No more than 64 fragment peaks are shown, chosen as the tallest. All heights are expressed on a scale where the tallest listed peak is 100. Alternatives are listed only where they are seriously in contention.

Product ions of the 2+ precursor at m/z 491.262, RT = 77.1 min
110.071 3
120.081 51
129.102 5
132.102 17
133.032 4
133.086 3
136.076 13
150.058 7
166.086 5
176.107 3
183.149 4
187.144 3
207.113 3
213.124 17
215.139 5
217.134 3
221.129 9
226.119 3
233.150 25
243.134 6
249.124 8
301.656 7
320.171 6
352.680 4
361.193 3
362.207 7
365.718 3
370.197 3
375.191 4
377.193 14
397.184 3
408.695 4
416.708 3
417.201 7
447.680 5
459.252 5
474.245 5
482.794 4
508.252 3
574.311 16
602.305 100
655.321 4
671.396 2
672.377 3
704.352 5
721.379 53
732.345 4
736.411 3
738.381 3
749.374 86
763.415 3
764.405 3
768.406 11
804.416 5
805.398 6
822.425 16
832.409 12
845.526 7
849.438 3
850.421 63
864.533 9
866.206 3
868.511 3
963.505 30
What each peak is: 120.08 imm. F, 132.10 y1, 136.08 imm. Y, 215.14 y2-H2O, 221.13 internal FT-CO, 226.12 internal PQ, 233.15 y2, 249.12 internal FT, 301.66 b5^2, 320.17 b2, 362.21 y3-H2O, 375.19 b6^2, 377.19 b3, 416.71 b7-H2O^2, 417.20 b7-NH3^2, 474.25 b4, 574.31 a5, 602.31 b5, 721.38 a6, 732.35 b6-NH3, 749.37 b6, 822.43 a7, 832.41 b7-H2O, 850.42 b7
Ranked matches:
1. RYGPQFTL: 0.99
PTMs: none; Molecular formula: C46H68N12O12; Monoisotopic mass: 980.5080 Da; Explained intensity: 72%; Observed mass: 980.509 Da; Residues the ladder does not order: R1-Y2

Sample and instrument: Species sampled: Homo sapiens. Sample conditions: material: primary tumor tissue (large intestine); clinical group: colorectal adenocarcinoma; extract: HLA class I peptides (W6/32 immunoprecipitation). The spectra come from peptides that were not subjected to protease digestion. The peptides were measured on Orbitrap Ascend.